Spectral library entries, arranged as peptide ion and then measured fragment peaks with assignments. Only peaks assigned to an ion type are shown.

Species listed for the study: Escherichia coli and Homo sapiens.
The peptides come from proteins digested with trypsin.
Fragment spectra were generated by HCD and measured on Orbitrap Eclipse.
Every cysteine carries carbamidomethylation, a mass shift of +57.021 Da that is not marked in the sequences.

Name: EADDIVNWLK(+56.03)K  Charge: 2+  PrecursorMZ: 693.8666
1186.64=32% (y9)
843.51=100% (y6)
744.44=79% (y5)
444.32=28% (y3)
431.14=26% (b4)
413.13=60% (b4-H2O)
331.23=65% (y2)
173.09=50% (a2)
159.09=29% (immonium W)
147.11=56% (y1)
129.10=66% (y1-H2O)
Confidence: highly likely, 90%